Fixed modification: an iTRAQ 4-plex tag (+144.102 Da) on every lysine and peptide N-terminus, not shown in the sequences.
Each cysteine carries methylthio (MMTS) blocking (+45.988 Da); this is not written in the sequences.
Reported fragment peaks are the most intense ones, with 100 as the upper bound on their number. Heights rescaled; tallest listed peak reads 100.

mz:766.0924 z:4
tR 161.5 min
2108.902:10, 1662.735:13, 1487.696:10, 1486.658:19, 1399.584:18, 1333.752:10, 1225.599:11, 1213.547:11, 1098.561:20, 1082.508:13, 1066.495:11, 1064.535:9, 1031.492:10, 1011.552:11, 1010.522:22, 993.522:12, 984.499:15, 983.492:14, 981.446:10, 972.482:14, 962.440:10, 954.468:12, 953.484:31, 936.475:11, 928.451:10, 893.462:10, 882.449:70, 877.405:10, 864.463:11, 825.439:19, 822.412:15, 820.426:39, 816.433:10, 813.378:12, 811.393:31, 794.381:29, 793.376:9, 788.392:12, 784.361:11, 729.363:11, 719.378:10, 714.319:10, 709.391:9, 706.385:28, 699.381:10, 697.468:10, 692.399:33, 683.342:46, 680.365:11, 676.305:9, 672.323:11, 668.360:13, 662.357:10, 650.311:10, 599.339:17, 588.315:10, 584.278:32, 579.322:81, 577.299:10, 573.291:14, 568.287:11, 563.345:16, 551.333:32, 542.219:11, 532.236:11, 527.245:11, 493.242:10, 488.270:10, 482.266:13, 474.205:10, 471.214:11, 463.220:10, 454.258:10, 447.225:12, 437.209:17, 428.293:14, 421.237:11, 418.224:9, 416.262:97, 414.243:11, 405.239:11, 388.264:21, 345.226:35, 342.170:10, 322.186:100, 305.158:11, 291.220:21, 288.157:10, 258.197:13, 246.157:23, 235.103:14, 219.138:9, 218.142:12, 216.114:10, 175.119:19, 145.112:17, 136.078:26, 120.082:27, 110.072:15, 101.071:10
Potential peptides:
#1 TVAYIGDGSNNMAHSWMEAAQVFDFR	99%
Mods: only the fixed ones
Monoisotopic mass: 3060.3980 Da
Precursor error: -18.8 ppm
Share of listed intensity explained: 49%
Bonds covered: 19 of 25
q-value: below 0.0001
Observed mass: 3060.340 Da
Order not fixed by the main ion series: G6-D7, S9-H14
Ions assigned: y1 = 175.119, y2 = 322.186, y3 = 437.209, y4 = 584.278, y5 = 683.342, y6 = 811.393, y7 = 882.449, y8 = 953.484, y9 = 1082.508, y10 = 1213.547, y12 = 1486.658, y18^3 = 714.319, b1 = 246.157, b2 = 345.226, b3 = 416.262, b4 = 579.322, b5 = 692.399, b7 = 864.463, b15 = 1662.735, b18 = 2108.902, y2-NH3 = 305.158, y6-NH3 = 794.381, y8-NH3 = 936.475, y9-H2O = 1064.535, b17-H2O^2 = 981.446, a3 = 388.264, Imm-Q = 101.071, Imm-H = 110.072, Imm-F = 120.082, Imm-Y = 136.078
Apparently also in the isolation window: LIGYDNYSQSQGSAFVVFR/3 at m/z 765.71, with b3 = 428.293, b5 = 706.385, b6 = 820.426, b7 = 983.492

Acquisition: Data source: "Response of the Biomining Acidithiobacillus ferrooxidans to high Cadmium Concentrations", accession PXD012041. Taxonomy: Acidithiobacillus ferrooxidans ATCC 53993. The sample: strain: ATCC 53993; material: cells; itraq mix: control (114), adapted to 100 mM CdSO4 (115), 60 min shock in 75 mM CdSO4 (116). Peptides were produced with trypsin as the protease. MS/MS acquired on TripleTOF 5600.